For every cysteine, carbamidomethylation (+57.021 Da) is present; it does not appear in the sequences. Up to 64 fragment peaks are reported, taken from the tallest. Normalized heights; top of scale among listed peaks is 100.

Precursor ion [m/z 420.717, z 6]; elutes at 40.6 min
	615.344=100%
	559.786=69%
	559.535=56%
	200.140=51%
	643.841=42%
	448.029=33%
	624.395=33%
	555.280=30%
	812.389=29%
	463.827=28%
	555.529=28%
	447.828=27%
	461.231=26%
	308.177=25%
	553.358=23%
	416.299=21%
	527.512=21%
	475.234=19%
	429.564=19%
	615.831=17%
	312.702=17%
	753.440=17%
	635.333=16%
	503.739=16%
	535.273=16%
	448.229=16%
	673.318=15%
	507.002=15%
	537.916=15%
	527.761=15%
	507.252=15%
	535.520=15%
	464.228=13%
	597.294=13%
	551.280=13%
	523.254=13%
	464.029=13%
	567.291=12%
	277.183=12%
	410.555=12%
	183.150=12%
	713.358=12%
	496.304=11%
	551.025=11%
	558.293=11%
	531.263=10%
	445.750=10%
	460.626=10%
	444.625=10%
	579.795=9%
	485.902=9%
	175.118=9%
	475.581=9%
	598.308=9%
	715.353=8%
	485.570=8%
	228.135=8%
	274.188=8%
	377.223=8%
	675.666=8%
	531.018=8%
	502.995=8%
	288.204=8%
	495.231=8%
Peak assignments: 416.299 -> y3, 553.358 -> y4, 277.183 -> y4^2, 624.395 -> y5, 312.702 -> y5^2, 753.440 -> y6, 377.223 -> y6^2, 445.750 -> y7^2, 410.555 -> y10^3, 643.841 -> y11^2, 429.564 -> y11^3, 675.666 -> y17^3, 713.358 -> y18^3, 200.140 -> y3-17^2, 558.293 -> y9-17^2, 635.333 -> y11-17^2
Candidate peptides:
  IGNPLDRDTNHGPQNHEAHLRK - high
Chemical formula: C105H167N39O34
Share of listed intensity explained: 26%
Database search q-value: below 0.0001
Protein match: Cytosolic 10-formyltetrahydrofolate dehydrogenase (Aldh1l1, Q8R0Y6)
Position in protein: 736-757
Protein's organism: Mus musculus
Precursor neutral mass: 2518.258 Da

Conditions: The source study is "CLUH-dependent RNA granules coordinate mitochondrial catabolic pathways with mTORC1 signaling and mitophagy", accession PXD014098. The specimen is from Mus musculus. Conditions of this sample: material: primary hepatocytes; genotype: liver-specific Cluh knockout. Cleaved with trypsin. Acquisition details: instrument Q Exactive, fragmentation HCD.